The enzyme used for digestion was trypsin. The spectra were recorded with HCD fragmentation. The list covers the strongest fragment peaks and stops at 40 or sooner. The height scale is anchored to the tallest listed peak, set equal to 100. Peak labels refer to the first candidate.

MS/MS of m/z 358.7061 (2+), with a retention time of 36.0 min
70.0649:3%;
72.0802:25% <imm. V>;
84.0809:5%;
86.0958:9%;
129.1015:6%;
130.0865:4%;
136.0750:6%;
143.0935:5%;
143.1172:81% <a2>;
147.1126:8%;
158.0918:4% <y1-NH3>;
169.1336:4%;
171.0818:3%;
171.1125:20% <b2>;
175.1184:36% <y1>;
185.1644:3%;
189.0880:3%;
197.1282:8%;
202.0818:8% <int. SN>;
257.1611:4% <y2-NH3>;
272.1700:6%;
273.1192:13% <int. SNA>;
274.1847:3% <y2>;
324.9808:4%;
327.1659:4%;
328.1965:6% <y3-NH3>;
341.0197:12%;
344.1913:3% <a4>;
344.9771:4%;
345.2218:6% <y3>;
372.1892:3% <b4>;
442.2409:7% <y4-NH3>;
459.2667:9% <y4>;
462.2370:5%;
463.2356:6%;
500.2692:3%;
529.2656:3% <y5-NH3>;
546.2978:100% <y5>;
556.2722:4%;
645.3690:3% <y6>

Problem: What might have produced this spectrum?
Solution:
1. AVSNAVR (prob. 99%)

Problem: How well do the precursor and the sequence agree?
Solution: Expected m/z 358.7061; deviation -0.1 ppm.

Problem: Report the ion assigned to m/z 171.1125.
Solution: The ion at m/z 171.1125 is b2, corresponding to the first 2 residues (AV), charge 1+.

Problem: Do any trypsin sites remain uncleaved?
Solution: It has none.

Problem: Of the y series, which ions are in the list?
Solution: y1, y2, y3, y4, y5 and y6.